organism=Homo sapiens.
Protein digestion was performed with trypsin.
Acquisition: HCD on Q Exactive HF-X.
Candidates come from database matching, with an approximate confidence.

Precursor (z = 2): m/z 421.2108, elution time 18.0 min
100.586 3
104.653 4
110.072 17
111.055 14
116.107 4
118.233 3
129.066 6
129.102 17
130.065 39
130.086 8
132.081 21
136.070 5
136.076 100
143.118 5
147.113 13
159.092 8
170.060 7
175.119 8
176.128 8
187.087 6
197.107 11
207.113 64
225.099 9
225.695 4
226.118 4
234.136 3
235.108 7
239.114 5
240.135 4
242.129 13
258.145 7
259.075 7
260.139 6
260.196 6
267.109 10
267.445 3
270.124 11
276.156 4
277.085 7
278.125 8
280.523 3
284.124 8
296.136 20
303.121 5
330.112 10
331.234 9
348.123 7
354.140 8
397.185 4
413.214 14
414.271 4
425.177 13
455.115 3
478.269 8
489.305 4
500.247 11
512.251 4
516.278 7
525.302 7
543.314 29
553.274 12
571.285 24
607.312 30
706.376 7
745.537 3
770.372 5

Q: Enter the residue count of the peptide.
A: It has 7 residues.

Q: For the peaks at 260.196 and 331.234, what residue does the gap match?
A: With a residue mass of 71.037, alanine (A) matches the gap of 71.038.

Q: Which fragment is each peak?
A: 147.113 y1 +K, 260.196 y2 +L, 331.234 y3 +A, 478.269 y4 +M[+15.9949], 607.312 y5 +E, 770.372 y6 +Y, 235.108 b2 +AY, 129.102 y1-18, 130.086 y1-17, 414.271 y4-64, 543.314 y5-64, 706.376 y6-64, 207.113 a2, 330.112 EM[+15.9949]A-18 internal, 348.123 EM[+15.9949]A internal, 136.076 Y immonium

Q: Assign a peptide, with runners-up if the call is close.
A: {"AYEM[+15.9949]ALK": 0.99}

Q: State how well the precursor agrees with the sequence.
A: Calculated m/z 421.2098 implies an error of +2.3 ppm.